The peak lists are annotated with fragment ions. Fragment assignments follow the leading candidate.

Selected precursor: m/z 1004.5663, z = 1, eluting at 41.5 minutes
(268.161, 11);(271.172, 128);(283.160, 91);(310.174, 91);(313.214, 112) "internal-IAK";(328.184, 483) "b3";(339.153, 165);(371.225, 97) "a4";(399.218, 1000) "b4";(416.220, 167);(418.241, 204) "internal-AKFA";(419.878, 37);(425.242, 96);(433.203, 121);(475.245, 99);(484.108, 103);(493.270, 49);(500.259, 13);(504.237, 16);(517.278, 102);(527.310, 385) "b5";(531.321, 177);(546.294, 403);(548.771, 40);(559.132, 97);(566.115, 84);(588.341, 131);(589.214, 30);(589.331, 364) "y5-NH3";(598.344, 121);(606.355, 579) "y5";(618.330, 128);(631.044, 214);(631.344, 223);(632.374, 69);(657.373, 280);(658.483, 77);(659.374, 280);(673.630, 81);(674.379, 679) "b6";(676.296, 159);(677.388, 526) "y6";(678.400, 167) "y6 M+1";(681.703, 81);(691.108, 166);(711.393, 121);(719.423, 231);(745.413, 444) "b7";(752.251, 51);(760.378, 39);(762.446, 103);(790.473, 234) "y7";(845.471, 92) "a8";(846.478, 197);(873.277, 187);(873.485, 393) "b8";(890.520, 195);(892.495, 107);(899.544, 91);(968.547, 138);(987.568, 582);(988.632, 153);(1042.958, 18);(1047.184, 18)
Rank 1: DVIAKFAQL
Reliability: 99%
PTMs: none; Formula: C47H77N11O13; Precursor mass error: -11.2 ppm; Matched intensity: 48%; Cleavages seen: 7 of 8; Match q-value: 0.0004; Protein's organism: Homo sapiens; Order taken from the database: D1-V2

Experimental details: The sample analysed here came from Homo sapiens. Conditions of this sample: material: pleural effusion cells; clinical group: epithelioid malignant pleural mesothelioma; extract: HLA class I peptides (W6/32 immunoprecipitation). The workflow contained no protease digestion step. Analysis was carried out on Bruker Daltonics timsTOF series.